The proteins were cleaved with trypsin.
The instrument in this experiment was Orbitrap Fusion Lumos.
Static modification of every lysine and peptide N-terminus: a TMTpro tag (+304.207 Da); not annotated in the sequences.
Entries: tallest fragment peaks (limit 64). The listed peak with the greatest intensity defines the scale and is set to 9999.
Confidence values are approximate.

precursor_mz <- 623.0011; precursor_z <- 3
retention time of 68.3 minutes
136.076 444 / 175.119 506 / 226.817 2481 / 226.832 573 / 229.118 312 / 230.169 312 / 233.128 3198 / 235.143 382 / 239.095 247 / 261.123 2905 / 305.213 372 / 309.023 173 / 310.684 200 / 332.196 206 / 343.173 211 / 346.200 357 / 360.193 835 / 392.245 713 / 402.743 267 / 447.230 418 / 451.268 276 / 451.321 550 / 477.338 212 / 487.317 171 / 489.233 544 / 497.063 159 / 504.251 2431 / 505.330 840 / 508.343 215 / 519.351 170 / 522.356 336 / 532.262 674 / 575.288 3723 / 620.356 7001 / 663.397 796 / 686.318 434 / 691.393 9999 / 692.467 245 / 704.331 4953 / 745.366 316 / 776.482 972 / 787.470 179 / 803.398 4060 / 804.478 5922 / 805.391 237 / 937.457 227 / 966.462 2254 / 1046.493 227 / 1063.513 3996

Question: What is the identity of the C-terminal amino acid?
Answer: The residue is arginine (R).

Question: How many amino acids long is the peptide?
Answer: 15 residues.

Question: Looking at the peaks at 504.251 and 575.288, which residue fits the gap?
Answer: Gap 71.037: alanine (A), residue mass 71.037.

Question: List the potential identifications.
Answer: SIDALPYVEAGSNAR
P(correct): 0.99

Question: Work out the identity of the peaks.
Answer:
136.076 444 Y immonium / 175.119 506 y1 / 226.817 2481 none / 226.832 573 none / 229.118 312 internal ID / 230.169 312 none / 233.128 3198 internal PY-CO / 235.143 382 none / 239.095 247 none / 261.123 2905 internal PY / 305.213 372 whole tag / 309.023 173 none / 310.684 200 none / 332.196 206 none / 343.173 211 y3-NH3 / 346.200 357 none / 360.193 835 internal PYV / 392.245 713 b1 / 402.743 267 none / 447.230 418 y4 / 451.268 276 none / 451.321 550 none / 477.338 212 a2 / 487.317 171 b2-H2O / 489.233 544 internal PYVE / 497.063 159 none / 504.251 2431 y5 / 505.330 840 b2 / 508.343 215 none / 519.351 170 none / 522.356 336 none / 532.262 674 y10++ / 575.288 3723 y6 / 620.356 7001 b3 / 663.397 796 a4 / 686.318 434 y7-H2O / 691.393 9999 b4 / 692.467 245 none / 704.331 4953 y7 / 745.366 316 none / 776.482 972 a5 / 787.470 179 none / 803.398 4060 y8 / 804.478 5922 b5 / 805.391 237 none / 937.457 227 none / 966.462 2254 y9 / 1046.493 227 y10-NH3 / 1063.513 3996 y10